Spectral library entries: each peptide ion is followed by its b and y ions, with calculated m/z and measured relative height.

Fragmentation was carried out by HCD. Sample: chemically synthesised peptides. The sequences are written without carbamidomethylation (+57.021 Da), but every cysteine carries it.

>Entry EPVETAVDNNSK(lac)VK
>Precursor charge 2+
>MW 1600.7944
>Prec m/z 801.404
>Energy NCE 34
(147.1128, 26) y1
(227.1026, 10) b2
(246.1812, 16) y2
(326.1711, 18) b3
(446.2973, 16) y3
(455.2137, 11) b4
(533.3293, 22) y4
(647.3723, 19) y5
(761.4152, 36) y6
(876.4421, 100) y7
(975.5106, 80) y8
(1046.5476, 82) y9
(1147.5953, 77) y10
(1276.6379, 46) y11
(1375.7063, 11) y12

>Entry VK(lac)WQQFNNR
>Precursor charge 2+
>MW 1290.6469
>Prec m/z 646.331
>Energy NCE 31
(175.1190, 25) y1
(289.1619, 11) y2
(300.1918, 73) b2
(307.6685, 1) b4++
(403.2048, 10) y3
(486.2711, 9) b3
(496.7385, 2) y7++
(550.2732, 20) y4
(596.7965, 4) y8++
(614.3297, 6) b4
(678.3318, 27) y5
(742.3882, 1) b5
(806.3904, 40) y6
(992.4697, 100) y7
(1003.4996, 1) b7
(1117.5425, 1) b8
(1192.5858, 5) y8

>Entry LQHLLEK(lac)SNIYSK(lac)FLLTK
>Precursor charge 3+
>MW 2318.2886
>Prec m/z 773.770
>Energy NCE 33
(147.1128, 19) y1
(242.1499, 13) b2
(248.1605, 31) y2
(361.2445, 28) y3
(379.2088, 38) b3
(411.2602, 4) y6++
(454.7762, 3) y7++
(467.7715, 18) b7++
(474.3286, 22) y4
(492.2929, 32) b4
(511.2875, 6) b8++
(536.3079, 6) y8++
(568.3090, 8) b9++
(605.3770, 24) b5
(621.3970, 32) y5
(624.8510, 10) b10++
(693.3874, 3) y11++
(734.4196, 40) b6
(821.5131, 19) y6
(908.5452, 72) y7
(934.5356, 39) b7
(1021.5677, 17) b8
(1071.6085, 100) y8
(1135.6106, 26) b9
(1184.6925, 15) y9
(1248.6947, 10) b10
(1298.7355, 6) y10

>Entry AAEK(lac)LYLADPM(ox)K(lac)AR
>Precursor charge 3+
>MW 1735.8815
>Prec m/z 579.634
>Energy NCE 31
(143.0815, 13) b2
(175.1190, 32) y1
(293.1658, 1) b5++
(297.1574, 5) y4++
(345.6838, 100) y5++
(374.6974, 1) b6++
(403.1973, 6) y6++
(431.2395, 2) b7++
(438.7158, 2) y7++
(446.2722, 23) y3
(472.2402, 15) b4
(495.2579, 10) y8++
(524.2715, 1) b9++
(585.3243, 17) b5
(593.3076, 10) y4
(633.3315, 2) y10++
(646.3156, 4) b11++
(690.3604, 60) y5
(748.3876, 33) b6
(805.3873, 19) y6
(833.4294, 5) y13++
(861.4716, 8) b7
(876.4244, 16) y7
(932.5088, 9) b8
(1047.5356, 3) b9

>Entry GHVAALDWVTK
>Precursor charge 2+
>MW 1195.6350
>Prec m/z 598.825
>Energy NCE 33
(147.1128, 9) y1
(195.0876, 100) b2
(248.1605, 18) y2
(294.1561, 34) b3
(347.2289, 7) y3
(365.1932, 7) b4
(425.7140, 1) b8++
(436.2303, 7) b5
(452.2504, 2) y8++
(533.3082, 13) y4
(549.3143, 3) b6
(570.3140, 2) y10++
(648.3351, 5) y5
(664.3413, 9) b7
(761.4192, 6) y6
(832.4564, 13) y7
(850.4206, 7) b8
(903.4935, 34) y8
(949.4890, 2) b9
(1002.5618, 25) y9

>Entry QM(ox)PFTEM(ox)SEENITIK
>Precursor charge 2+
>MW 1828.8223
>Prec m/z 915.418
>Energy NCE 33
(147.1128, 100) y1
(260.1969, 31) y2
(276.1013, 82) b2
(361.2445, 70) y3
(588.3715, 28) y5
(717.4141, 22) y6
(777.8715, 79) y13++
(933.4888, 49) y8
(1080.5242, 50) y9
(1209.5668, 32) y10
(1310.6144, 52) y11
(1554.7356, 75) y13

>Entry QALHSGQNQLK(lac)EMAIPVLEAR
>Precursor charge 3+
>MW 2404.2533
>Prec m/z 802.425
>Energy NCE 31
(175.1190, 18) y1
(188.1030, 1) y3++
(200.1030, 5) b2
(246.1561, 19) y2
(294.1792, 1) y5++
(313.1870, 2) b3
(342.7056, 7) y6++
(375.1987, 6) y3
(418.7041, 4) b8++
(450.2459, 1) b4
(482.7334, 8) b9++
(488.2827, 6) y4
(537.2780, 1) b5
(539.2755, 4) b10++
(587.3511, 5) y5
(594.2994, 1) b6
(639.3335, 9) b11++
(684.4039, 100) y6
(703.8548, 12) b12++
(722.3580, 4) b7
(769.3750, 5) b13++
(797.4880, 25) y7
(804.8936, 1) b14++
(836.4009, 5) b8
(868.5251, 32) y8
(906.4879, 1) y15++
(909.9620, 1) b16++
(959.4962, 12) b17++
(964.4595, 6) b9
(999.5656, 27) y9
(1077.5436, 22) b10
(1080.5596, 1) b19++
(1128.6082, 24) y10
(1277.6597, 3) b11
(1328.7242, 11) y11
(1406.7023, 2) b12
(1721.8639, 1) b15

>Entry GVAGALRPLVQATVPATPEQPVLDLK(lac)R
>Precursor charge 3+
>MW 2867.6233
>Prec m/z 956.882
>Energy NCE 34
(157.0972, 8) b2
(175.1190, 14) y1
(228.1343, 10) b3
(356.1928, 7) b5
(469.2769, 5) b6
(488.3191, 19) y3
(531.8246, 9) b11++
(567.3431, 5) b12++
(603.3461, 6) y4
(617.8669, 5) b13++
(625.3780, 11) b7
(633.8563, 4) y10++
(684.3801, 4) y11++
(716.4301, 7) y5
(768.4250, 10) y13++
(835.5148, 11) b9
(912.5513, 44) y7
(934.5833, 30) b10
(1040.6099, 8) y8
(1062.6418, 10) b11
(1133.6790, 3) b12
(1234.7267, 15) b13
(1266.7052, 65) y10
(1333.7950, 36) b14
(1367.7529, 8) y11
(1438.7900, 7) y12
(1535.8428, 100) y13

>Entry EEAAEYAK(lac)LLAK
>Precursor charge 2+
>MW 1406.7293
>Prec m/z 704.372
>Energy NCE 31
(147.1128, 56) y1
(218.1499, 44) y2
(259.0925, 79) b2
(330.1296, 58) b3
(331.2340, 38) y3
(358.2393, 3) y6++
(401.1667, 16) b4
(439.7709, 8) y7++
(444.3181, 57) y4
(530.2093, 3) b5
(539.2586, 1) b9++
(539.8108, 2) y9++
(575.3293, 3) y10++
(639.8506, 4) y11++
(644.4341, 55) y5
(715.4713, 100) y6
(764.3098, 1) b7
(878.5346, 100) y7
(964.4258, 1) b8
(1007.5771, 73) y8
(1077.5099, 3) b9
(1078.6143, 44) y9
(1149.6514, 49) y10
(1261.6311, 1) b11
(1278.6940, 1) y11

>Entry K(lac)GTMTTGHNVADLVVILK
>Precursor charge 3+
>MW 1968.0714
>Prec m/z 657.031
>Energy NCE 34
(147.1128, 74) y1
(258.1448, 81) b2
(260.1969, 79) y2
(286.2125, 32) y5++
(359.1925, 84) b3
(373.2809, 53) y3
(443.7080, 19) b8++
(472.3493, 27) y4
(500.7295, 34) b9++
(550.2637, 17) b10++
(571.4178, 11) y5
(585.7822, 12) b11++
(591.2807, 10) b5
(610.8717, 14) y11++
(643.2957, 100) b12++
(684.5018, 21) y6
(689.9062, 10) y13++
(699.8377, 22) b13++
(740.4301, 23) y14++
(749.3719, 7) b14++
(799.5287, 23) y7
(856.4742, 17) y16++
(870.5659, 49) y8
(884.9849, 35) y17++
(969.6343, 15) y9
(1000.4517, 8) b9
(1083.6772, 33) y10
(1099.5200, 8) b10
(1170.5571, 11) b11
(1277.7576, 9) y12
(1285.5841, 16) b12
(1398.6682, 16) b13
(1497.7366, 8) b14

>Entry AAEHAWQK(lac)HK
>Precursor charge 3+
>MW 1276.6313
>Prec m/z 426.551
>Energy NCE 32
(143.0815, 31) b2
(147.1128, 49) y1
(242.6475, 2) y3++
(272.1241, 1) b3
(284.1717, 27) y2
(306.6768, 9) y4++
(397.6826, 3) b7++
(399.7165, 7) y5++
(409.1830, 100) b4
(435.2350, 12) y6++
(480.2201, 9) b5
(484.2878, 21) y3
(503.7645, 79) y7++
(566.2701, 2) b9++
(568.2858, 56) y8++
(603.8044, 59) y9++
(612.3464, 23) y4
(666.2994, 4) b6
(794.3580, 8) b7
(798.4257, 16) y5
(869.4628, 21) y6
(994.4741, 1) b8

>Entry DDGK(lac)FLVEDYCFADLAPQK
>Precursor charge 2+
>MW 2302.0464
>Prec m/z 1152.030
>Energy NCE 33
(147.1128, 22) y1
(231.0612, 20) b2
(372.2242, 100) y3
(443.2613, 28) y4
(488.1987, 41) b4
(635.2672, 22) b5
(707.7952, 15) b11++

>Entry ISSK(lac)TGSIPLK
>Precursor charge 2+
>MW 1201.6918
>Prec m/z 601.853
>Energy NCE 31
(147.1128, 32) y1
(201.1234, 100) b2
(260.1969, 11) y2
(288.1554, 13) b3
(357.2496, 76) y3
(470.3337, 5) y4
(472.2584, 10) b9++
(488.2715, 7) b4
(501.7951, 4) y9++
(545.3112, 5) y10++
(557.3657, 4) y5
(589.3192, 1) b5
(614.3872, 20) y6
(646.3406, 3) b6
(715.4349, 43) y7
(733.3727, 4) b7
(915.5510, 9) y8
(943.5095, 1) b9
(1002.5830, 16) y9
(1089.6150, 21) y10